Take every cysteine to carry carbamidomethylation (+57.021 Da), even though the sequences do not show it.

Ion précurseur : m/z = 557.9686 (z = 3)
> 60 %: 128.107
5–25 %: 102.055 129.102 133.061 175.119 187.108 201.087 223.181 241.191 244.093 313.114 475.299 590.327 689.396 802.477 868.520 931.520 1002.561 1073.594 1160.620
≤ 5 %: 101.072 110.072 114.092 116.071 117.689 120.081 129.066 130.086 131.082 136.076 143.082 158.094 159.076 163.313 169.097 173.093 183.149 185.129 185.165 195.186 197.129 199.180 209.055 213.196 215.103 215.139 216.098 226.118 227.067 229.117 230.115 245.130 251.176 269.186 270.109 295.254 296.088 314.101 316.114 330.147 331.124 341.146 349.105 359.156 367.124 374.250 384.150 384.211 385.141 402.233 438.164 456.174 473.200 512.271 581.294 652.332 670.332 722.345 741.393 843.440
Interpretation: [Acetyl]-LIDQSAAEIVDTAKR
ID confidence: very likely
Formula: C71H122N20O26; Calculated mass: 1670.8839 Da; Precursor mass error: +0.0 ppm; Intensity explained: 73%; Bond coverage: 12 of 14; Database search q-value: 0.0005; Protein match: Small ribosomal subunit protein uS10 (rpsJ, Q0K613); Location: 17-31; Organism: Cupriavidus necator; Precursor neutral mass: 1670.884 Da
Identified fragments: 175.12 -> y1; 374.25 -> y3; 475.30 -> y4; 590.33 -> y5; 689.40 -> y6; 802.48 -> y7; 931.52 -> y8; 1002.56 -> y9; 1073.59 -> y10; 1160.62 -> y11; 269.19 -> b2; 384.21 -> b3; 512.27 -> b4; 670.33 -> b6; 158.09 -> y1-NH3; 251.18 -> b2-H2O; 581.29 -> b5-H2O; 652.33 -> b6-H2O; 128.11 -> a1; 241.19 -> a2; 131.08 -> SA-CO internal; 143.08 -> AA internal; 159.08 -> SA internal; 173.09 -> TA internal; 187.11 -> VD-CO internal; 201.09 -> AE internal; 215.10 -> VD internal; 216.10 -> QS internal; 229.12 -> ID internal; 230.12 -> SAA internal; 244.09 -> DQ internal; 313.11 -> DQS-H2O internal; 331.12 -> DQS internal; 359.16 -> SAAE internal; 101.07 -> imm(Q); 102.06 -> imm(E)

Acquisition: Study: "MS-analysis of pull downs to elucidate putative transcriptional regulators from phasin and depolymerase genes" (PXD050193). Sample from Cupriavidus necator H16. The sample: strain: Re2058/pCB113 (derived from H16); material: promoter pull-down eluate from crude protein extract; medium: mineral salts medium with canola oil and urea; treatment: promoter DNA pull-down. For digestion, trypsin was used. Measured on Q Exactive HF. Peaks come from MaxQuant's processed lists, in which most multiply charged fragments are given as 1+.